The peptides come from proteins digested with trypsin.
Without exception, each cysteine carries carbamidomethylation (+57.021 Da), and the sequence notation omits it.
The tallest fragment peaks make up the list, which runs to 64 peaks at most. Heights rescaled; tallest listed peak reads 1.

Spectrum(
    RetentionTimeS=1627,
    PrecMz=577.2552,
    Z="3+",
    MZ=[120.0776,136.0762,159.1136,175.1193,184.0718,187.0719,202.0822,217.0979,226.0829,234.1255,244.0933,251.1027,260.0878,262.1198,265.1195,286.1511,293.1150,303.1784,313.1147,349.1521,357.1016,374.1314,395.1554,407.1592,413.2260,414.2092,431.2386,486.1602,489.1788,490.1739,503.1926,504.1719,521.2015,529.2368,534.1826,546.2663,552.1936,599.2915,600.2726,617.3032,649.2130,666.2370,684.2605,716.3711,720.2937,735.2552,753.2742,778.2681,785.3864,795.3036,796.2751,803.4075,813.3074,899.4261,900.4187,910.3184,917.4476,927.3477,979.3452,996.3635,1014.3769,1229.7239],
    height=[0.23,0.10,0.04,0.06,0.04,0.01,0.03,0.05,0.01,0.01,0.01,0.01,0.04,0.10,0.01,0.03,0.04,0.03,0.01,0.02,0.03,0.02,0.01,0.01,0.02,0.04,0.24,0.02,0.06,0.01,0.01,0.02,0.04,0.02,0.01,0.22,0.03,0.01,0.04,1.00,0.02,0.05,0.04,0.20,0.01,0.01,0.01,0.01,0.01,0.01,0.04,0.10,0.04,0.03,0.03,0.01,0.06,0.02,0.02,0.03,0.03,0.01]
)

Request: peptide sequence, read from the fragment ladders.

The precursor has m/z 577.2552 and charge 3+, which gives a neutral mass of 1728.744 Da.

We read the y series from the C-terminus, starting from water plus a proton (19.018):
y1 175.1193: +156.1015 = R
y2 303.1784: +128.0591 = Q
y3 431.2386: +128.0602 = Q
y4 546.2663: +115.0277 = D
y5 617.3032: +71.0369 = A
y6 716.3711: +99.0679 = V
y7 803.4075: +87.0364 = S
y8 917.4476: +114.0401 = N
MH+ exceeds the last y ion by 812.30, corresponding to a gap that this step does not resolve

From the N-terminus, the b series, with one proton (1.007) as its origin:
b2 262.1198: +261.1125 = possibly F + N (order not shown)
b3 349.1521: +87.0323 = S
b5 521.2015: +172.0494 = possibly D + G (order not shown)
b6 684.2605: +163.0590 = Y
b7 813.3074: +129.0469 = E
b8 927.3477: +114.0403 = N
b9 1014.3769: +87.0292 = S

These steps get as far as [261.1125]S[172.0494]YENSVADQQR, leaving the gaps open.

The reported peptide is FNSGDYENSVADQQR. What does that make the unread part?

The gap of 261.1125 is FN, calculated 261.111.
The gap of 172.0494 is GD, calculated 172.048.
The peptide's calculated mass is 1728.734 Da.

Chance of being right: 0.90
Ions assigned: y1 +R 175.1193; y2 +Q 303.1784; y3 +Q 431.2386; y4 +D 546.2663; y5 +A 617.3032; y6 +V 716.3711; y7 +S 803.4075; y8 +N 917.4476; b2 +FN 262.1198; b3 +S 349.1521; b5 +GD 521.2015; b6 +Y 684.2605; b7 +E 813.3074; b8 +N 927.3477; b9 +S 1014.3769; y2-NH3 286.1511; y3-H2O 413.2260; y3-NH3 414.2092; y4-NH3 529.2368; y4-NH3²⁺ 265.1195; y5-H2O 599.2915; y5-NH3 600.2726; y7-H2O 785.3864; y8-NH3 900.4187; b5-H2O 503.1926; b5-NH3 504.1719; b7-H2O 795.3036; b7-NH3 796.2751; b8-NH3 910.3184; a2 234.1255; int NS-H2O 184.0718; int AD 187.0719; int NS 202.0822; int EN-H2O 226.0829; int EN 244.0933; int SGD 260.0878; int YE 293.1150; int NSGD 374.1314; int YEN 407.1592; immonium Y 136.0762